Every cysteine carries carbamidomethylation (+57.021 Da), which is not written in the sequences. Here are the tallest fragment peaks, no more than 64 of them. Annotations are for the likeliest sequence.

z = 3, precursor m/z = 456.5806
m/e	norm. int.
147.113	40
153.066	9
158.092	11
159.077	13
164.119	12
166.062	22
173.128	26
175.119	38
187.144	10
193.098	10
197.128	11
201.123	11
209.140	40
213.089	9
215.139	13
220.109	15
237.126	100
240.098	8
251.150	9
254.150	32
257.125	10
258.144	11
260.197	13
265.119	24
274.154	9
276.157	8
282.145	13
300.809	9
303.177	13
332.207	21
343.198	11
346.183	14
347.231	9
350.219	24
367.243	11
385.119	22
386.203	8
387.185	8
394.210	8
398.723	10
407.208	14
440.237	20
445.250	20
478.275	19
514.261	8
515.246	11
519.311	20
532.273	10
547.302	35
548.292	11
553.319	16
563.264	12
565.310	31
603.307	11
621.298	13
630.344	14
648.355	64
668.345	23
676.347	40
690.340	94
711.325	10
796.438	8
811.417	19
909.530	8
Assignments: 147.113 y1 +K; 276.157 y2 +E; 532.273 y4 +QQ; 603.307 y5 +A; 690.340 y6 +S; 350.219 b3 +HVI; 478.275 b4 +Q; 565.310 b5 +S; 258.144 y2-H2O; 386.203 y3-H2O; 387.185 y3-NH3; 514.261 y4-H2O; 515.246 y4-NH3; 332.207 b3-H2O; 547.302 b5-H2O; 274.154 b5-H2O++; 209.140 a2
Ranking:
1) HVIQSISAQQEK | firm, 99%
PTMs: none
Theoretical neutral mass: 1366.7205 Da
Share of listed intensity explained: 32%
Observed mass: 1366.720 Da
Order taken from the database: H1-I3

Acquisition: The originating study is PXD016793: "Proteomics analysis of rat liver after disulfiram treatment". The sample was taken from Rattus norvegicus. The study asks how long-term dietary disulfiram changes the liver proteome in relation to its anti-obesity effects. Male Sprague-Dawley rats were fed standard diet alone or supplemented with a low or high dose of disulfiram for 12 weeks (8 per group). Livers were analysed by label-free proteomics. Recorded for this sample: strain: Sprague-Dawley; material: liver; treatment: none (standard diet alone); dose: 0 mg/kg body weight; medium: standard diet; time: 12 weeks. Peptides were produced with trypsin as the protease. These are HCD spectra acquired on Q Exactive.